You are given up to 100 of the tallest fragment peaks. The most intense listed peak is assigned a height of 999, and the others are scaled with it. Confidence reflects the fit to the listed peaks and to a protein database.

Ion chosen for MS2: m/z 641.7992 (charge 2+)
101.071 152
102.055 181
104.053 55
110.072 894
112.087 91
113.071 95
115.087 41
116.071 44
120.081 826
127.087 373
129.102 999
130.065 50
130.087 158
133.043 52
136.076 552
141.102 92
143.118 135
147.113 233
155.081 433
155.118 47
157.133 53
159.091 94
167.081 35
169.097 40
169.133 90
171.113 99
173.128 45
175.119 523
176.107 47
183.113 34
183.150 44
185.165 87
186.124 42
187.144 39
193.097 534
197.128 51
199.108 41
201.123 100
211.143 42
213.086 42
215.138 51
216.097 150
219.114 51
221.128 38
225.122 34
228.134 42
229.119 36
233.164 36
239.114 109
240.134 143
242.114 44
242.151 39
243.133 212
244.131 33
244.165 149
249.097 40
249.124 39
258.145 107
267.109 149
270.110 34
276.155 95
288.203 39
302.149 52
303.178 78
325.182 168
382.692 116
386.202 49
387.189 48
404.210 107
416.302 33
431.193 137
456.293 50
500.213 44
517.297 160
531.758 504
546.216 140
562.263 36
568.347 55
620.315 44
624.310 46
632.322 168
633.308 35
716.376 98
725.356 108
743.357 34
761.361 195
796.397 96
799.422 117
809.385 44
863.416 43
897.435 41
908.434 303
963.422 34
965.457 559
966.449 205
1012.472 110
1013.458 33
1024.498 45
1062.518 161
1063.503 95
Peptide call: GYPGFEDLQEK
Conf.: 0.99
Not ruled out: -
Chemical formula: C58H83N13O20
Monoisotopic mass: 1281.5877 Da
Error: -3.0 ppm
Share of listed intensity explained: 47%
Backbone bonds with an ion: 9 of 10
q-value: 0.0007
Protein: SH3 domain-containing protein (DPMN_134308, A0A9D4JES6)
Measured neutral mass: 1281.584 Da
Residues whose order the peaks leave open: G1-Y2
Fragment assignments:
m/z 147.113: y1
m/z 276.155: y2
m/z 404.210: y3
m/z 517.297: y4
m/z 632.322: y5
m/z 761.361: y6
m/z 908.434: y7
m/z 965.457: y8
m/z 1062.518: y9
m/z 531.758: y9(2+)
m/z 129.102: y1-18
m/z 130.087: y1-17
m/z 258.145: y2-18
m/z 386.202: y3-18
m/z 387.189: y3-17
m/z 743.357: y6-18
m/z 193.097: a2
m/z 302.149: internal PGF
m/z 431.193: internal PGFE
m/z 546.216: internal PGFED
m/z 101.071: imm(Q)
m/z 102.055: imm(E)
m/z 120.081: imm(F)
m/z 136.076: imm(Y)

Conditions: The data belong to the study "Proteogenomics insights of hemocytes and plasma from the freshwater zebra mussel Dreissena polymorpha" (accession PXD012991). Species: Dreissena polymorpha. The enzyme used for digestion was trypsin. The instrument was Q Exactive.